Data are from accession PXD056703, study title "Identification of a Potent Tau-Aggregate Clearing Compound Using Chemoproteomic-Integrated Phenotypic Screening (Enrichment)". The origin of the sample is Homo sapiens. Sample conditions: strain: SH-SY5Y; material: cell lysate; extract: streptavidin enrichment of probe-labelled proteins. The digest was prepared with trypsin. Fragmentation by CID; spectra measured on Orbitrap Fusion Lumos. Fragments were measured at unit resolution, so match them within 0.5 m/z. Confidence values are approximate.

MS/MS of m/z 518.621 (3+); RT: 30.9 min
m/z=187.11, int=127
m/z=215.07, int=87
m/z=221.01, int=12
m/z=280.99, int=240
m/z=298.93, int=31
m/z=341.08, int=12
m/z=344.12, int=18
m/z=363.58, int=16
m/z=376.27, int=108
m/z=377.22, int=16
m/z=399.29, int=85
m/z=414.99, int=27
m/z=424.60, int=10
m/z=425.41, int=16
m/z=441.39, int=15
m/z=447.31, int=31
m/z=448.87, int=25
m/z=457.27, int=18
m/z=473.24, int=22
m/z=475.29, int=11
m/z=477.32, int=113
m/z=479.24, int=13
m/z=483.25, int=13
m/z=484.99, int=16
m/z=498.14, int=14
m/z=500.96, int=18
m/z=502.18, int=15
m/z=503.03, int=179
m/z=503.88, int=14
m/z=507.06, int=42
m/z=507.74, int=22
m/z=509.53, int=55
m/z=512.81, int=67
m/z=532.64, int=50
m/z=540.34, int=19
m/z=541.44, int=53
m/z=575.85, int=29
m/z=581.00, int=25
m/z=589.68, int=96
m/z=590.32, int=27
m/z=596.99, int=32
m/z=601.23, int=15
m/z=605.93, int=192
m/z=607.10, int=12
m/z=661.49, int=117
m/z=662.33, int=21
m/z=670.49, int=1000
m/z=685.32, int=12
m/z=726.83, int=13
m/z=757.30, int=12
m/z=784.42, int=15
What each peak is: 376.27 (y1), 399.29 (y5^2), 448.87 (y6^2), 477.32 (y7^2), 541.44 (y8^2), 605.93 (y9^2), 670.49 (y10^2), 447.31 (y10^3), 215.07 (b2), 473.24 (b4), 414.99 (b8^2), 596.99 (y9-H2O^2), 661.49 (y10-H2O^2), 187.11 (a2), 589.68 (b11^2 or y3), 512.81 (precursor-H2O^3), 377.22 (y1 M+1)
Top candidate: TLEEQGVAHNVK[TMT6plex] (0.99)
Modified residues: a TMT 6/10/11-plex tag on K12; Calculated mass: 1552.8412 Da; Bonds covered: 8 of 11; Measured neutral mass: 1552.841 Da; Residues whose order the peaks leave open: T1-L2, H9-V11